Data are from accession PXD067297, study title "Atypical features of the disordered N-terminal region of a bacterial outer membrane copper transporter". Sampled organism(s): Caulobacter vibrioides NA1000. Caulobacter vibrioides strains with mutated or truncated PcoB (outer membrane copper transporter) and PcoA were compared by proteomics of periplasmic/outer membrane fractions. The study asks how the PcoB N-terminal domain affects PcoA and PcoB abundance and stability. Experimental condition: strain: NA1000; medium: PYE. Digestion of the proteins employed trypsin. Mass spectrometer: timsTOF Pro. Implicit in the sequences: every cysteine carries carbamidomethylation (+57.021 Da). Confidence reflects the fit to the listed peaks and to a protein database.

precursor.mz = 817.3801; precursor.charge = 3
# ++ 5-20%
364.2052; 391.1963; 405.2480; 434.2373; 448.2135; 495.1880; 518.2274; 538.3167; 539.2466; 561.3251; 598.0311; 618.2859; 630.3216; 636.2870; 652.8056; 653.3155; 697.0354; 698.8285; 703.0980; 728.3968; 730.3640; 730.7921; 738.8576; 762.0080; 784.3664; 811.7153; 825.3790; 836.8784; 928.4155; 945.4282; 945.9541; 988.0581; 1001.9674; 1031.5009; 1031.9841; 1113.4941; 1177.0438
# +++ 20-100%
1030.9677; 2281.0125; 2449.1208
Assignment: VAGYGLSGDAYHITAPSEDGEGGAR - very likely, 85%
Modifications: none
Chemical formula: C104H156N30O39
Calculated mass: 2449.1146 Da
Precursor mass error: +1.6 ppm
Share of listed intensity explained: 19%
Bonds covered: 6 of 24
Species: Caulobacter vibrioides
Precursor neutral mass: 2449.118 Da
Order not shown by the fragments: V1-Y4, S7-Y11, H12-I13, T14-A15, P16-R25
Marked peaks: 391.20 (b4) | 448.21 (b5) | 630.32 (b7-18) | 652.81 (b13^2) | 698.83 (y14^2) | 738.86 (b15^2) | 811.72 (precursor-17^3) | 945.43 (y19^2) | 1001.97 (y20^2)